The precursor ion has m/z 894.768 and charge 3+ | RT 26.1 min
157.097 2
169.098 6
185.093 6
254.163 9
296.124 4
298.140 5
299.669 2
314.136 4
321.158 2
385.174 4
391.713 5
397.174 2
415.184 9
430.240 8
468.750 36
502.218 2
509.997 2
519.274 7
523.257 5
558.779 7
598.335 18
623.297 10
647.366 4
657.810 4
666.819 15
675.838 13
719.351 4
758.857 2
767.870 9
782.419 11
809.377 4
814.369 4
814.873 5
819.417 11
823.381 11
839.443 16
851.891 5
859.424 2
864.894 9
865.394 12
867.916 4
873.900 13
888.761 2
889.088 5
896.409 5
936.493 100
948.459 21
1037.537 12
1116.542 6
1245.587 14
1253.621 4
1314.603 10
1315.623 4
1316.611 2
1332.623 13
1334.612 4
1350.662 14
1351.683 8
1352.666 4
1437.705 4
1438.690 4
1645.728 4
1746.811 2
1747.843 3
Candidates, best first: {"PRPAGPAGDEPAESPSETPGPSPAGPTR": "99%"}
PTMs: none
Protein: Opioid growth factor receptor (OGFR, Q9NZT2)
Taxon: Homo sapiens
Residues whose order the peaks leave open: P1-R2, P3-A7, G8-D9, P21-S22, P23-A24, G25-R28
What each peak is:
157.097 2 int. SP-CO
169.098 6 int. PA
185.093 6 int. SP
254.163 9 b2
296.124 4 int. ESP-H2O
298.140 5 int. EPA
299.669 2 y6++
314.136 4 int. ESP
321.158 2 ?
385.174 4 int. PAES
391.713 5 y8++
397.174 2 ?
415.184 9 int. PSET
430.240 8 y4
468.750 36 y10++
502.218 2 ?
509.997 2 ?
519.274 7 y11++
523.257 5 b11++
558.779 7 b12++
598.335 18 y6
623.297 10 b13++
647.366 4 b7
657.810 4 b14-H2O++
666.819 15 b14++
675.838 13 y14++
719.351 4 y15++
758.857 2 b16++
767.870 9 ?
782.419 11 y8
809.377 4 ?
814.369 4 b17-H2O++
814.873 5 b17-NH3++
819.417 11 b9
823.381 11 b17++
839.443 16 y9
851.891 5 ?
859.424 2 ?
864.894 9 b18-H2O++
865.394 12 b18-NH3++
867.916 4 y18++
873.900 13 b18++
888.761 2 p-H2O+++
889.088 5 p-NH3+++
896.409 5 ?
936.493 100 y10
948.459 21 b10
1037.537 12 y11
1116.542 6 b12
1245.587 14 b13
1253.621 4 y13
1314.603 10 b14-H2O
1315.623 4 ?
1316.611 2 ?
1332.623 13 b14
1334.612 4 ?
1350.662 14 y14
1351.683 8 ?
1352.666 4 ?
1437.705 4 y15
1438.690 4 ?
1645.728 4 b17
1746.811 2 b18
1747.843 3 ?

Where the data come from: Sample organism: Homo sapiens. For these spectra the fragmentation method was HCD.